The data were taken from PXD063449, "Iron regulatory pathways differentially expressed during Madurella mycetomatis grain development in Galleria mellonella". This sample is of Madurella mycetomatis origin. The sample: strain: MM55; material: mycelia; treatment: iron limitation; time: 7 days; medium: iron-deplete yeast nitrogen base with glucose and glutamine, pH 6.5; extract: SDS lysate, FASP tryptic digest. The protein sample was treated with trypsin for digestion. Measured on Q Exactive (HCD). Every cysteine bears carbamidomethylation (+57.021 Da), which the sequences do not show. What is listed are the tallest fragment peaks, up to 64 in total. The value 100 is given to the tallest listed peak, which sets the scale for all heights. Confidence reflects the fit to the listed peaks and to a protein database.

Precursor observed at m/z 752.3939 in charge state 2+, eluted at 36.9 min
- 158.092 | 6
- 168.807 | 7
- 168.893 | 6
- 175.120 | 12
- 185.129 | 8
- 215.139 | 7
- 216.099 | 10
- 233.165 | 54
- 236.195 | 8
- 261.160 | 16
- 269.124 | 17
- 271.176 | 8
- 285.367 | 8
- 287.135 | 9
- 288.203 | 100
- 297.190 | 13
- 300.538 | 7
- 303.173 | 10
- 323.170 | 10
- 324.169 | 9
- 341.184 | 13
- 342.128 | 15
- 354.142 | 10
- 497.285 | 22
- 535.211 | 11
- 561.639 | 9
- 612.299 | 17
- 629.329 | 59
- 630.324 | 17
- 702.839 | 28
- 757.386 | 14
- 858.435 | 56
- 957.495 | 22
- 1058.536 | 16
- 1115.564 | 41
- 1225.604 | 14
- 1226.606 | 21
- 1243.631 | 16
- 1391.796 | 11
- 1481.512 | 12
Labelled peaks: y1 = 175.120; y2 = 288.203; y5 = 629.329; y6 = 757.386; y7 = 858.435; y8 = 957.495; y9 = 1058.536; y10 = 1115.564; y11 = 1243.631; b2 = 261.160; y1-NH3 = 158.092; y2-NH3 = 271.176; y5-NH3 = 612.299; y11-H2O = 1225.604; y11-NH3 = 1226.606; a2 = 233.165; int(QGT-H2O) = 269.124; int(QGT) = 287.135; int(PED) = 342.128
Leading candidate: FIQGTVTQPEDLR, probability 99%
Mass error: +0.2 ppm
Share of listed intensity explained: 69%
Cleavages seen: 9 of 12
From protein: ethanolamine kinase (MMYC01_204363, A0A175W5R7)
Species: Madurella mycetomatis
Measured neutral mass: 1502.773 Da